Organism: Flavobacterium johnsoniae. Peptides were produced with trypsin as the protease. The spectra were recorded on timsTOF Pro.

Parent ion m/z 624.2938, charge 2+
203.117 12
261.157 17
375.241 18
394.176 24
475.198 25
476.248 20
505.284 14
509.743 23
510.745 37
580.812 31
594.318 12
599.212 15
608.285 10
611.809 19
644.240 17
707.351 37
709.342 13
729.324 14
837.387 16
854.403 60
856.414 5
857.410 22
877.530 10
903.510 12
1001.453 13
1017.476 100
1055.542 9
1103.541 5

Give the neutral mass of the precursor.
M = (m/z − 1.00728) × 2 = 1246.573 Da.

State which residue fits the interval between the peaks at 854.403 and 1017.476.
Observed 163.073, residue mass 163.063, matched to tyrosine (Y).

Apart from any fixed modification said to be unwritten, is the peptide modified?
No, nothing to report.

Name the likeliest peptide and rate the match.
  MVYFDSMLNK (99%)

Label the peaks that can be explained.
261.157	y2
394.176	b3
505.284	y4
707.351	y6
837.387	y7-17
854.403	y7
1017.476	y8

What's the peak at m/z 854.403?
The ion observed at m/z 854.403 is y7. It represents the last 7 residues (FDSMLNK), charge 1+.

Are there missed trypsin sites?
None were missed.

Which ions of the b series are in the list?
b3.

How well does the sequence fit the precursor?
The computed m/z is 624.2936; the error is therefore +0.3 ppm.